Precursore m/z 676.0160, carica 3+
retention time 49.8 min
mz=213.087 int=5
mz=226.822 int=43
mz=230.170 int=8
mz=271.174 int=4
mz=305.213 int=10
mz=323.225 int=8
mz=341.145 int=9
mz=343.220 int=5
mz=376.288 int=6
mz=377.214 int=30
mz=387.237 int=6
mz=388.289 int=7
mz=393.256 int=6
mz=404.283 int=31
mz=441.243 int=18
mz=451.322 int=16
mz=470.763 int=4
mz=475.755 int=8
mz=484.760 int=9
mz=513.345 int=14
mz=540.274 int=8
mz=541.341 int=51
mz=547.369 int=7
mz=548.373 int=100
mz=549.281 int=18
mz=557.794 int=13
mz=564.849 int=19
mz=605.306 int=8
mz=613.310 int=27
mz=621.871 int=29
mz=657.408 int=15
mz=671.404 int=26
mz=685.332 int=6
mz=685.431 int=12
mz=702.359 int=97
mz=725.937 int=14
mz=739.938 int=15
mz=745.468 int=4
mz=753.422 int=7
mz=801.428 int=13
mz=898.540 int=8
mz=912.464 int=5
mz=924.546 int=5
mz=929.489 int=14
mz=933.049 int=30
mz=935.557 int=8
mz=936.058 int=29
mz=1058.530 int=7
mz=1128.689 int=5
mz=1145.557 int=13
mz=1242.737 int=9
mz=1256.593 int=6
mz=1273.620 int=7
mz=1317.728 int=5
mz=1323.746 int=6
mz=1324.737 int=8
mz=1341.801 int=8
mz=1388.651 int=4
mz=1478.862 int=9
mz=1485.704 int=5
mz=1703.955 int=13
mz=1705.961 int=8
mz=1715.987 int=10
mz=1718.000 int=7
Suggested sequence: (+304.21)-VHPDQSEQVPGMIER
Probability correct: 99%
Mods: a TMTpro tag on the N-terminus; Calculated monoisotopic mass: 2025.0274 Da; Error: -0.6 ppm; Explained intensity: 46%; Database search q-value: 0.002
Assigned peaks:
mz=213.087 int=5 internal-PD
mz=226.822 int=43 unknown
mz=230.170 int=8 unknown
mz=271.174 int=4 b2(2+)
mz=305.213 int=10 tag ion
mz=323.225 int=8 unknown
mz=341.145 int=9 internal-PDQ
mz=343.220 int=5 unknown
mz=376.288 int=6 a1
mz=377.214 int=30 b4(2+)
mz=387.237 int=6 unknown
mz=388.289 int=7 unknown
mz=393.256 int=6 unknown
mz=404.283 int=31 b1
mz=441.243 int=18 b5(2+)
mz=451.322 int=16 unknown
mz=470.763 int=4 unknown
mz=475.755 int=8 b6-H2O(2+)
mz=484.760 int=9 b6(2+)
mz=513.345 int=14 a2
mz=540.274 int=8 b7-H2O(2+)
mz=541.341 int=51 b2
mz=547.369 int=7 unknown
mz=548.373 int=100 unknown
mz=549.281 int=18 b7(2+)
mz=557.794 int=13 unknown
mz=564.849 int=19 unknown
mz=605.306 int=8 y5
mz=613.310 int=27 b8(2+)
mz=621.871 int=29 unknown
mz=657.408 int=15 unknown
mz=671.404 int=26 unknown
mz=685.332 int=6 y6-NH3
mz=685.431 int=12 unknown
mz=702.359 int=97 y6
mz=725.937 int=14 unknown
mz=739.938 int=15 unknown
mz=745.468 int=4 unknown
mz=753.422 int=7 b4
mz=801.428 int=13 y7
mz=898.540 int=8 unknown
mz=912.464 int=5 y8-NH3
mz=924.546 int=5 unknown
mz=929.489 int=14 y8
mz=933.049 int=30 unknown
mz=935.557 int=8 unknown
mz=936.058 int=29 unknown
mz=1058.530 int=7 y9
mz=1128.689 int=5 unknown
mz=1145.557 int=13 y10
mz=1242.737 int=9 unknown
mz=1256.593 int=6 y11-NH3
mz=1273.620 int=7 y11
mz=1317.728 int=5 unknown
mz=1323.746 int=6 unknown
mz=1324.737 int=8 unknown
mz=1341.801 int=8 unknown
mz=1388.651 int=4 y12
mz=1478.862 int=9 unknown
mz=1485.704 int=5 y13
mz=1703.955 int=13 unknown
mz=1705.961 int=8 unknown
mz=1715.987 int=10 unknown
mz=1718.000 int=7 unknown

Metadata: Digestion enzyme: trypsin. Instrument | Orbitrap Fusion Lumos.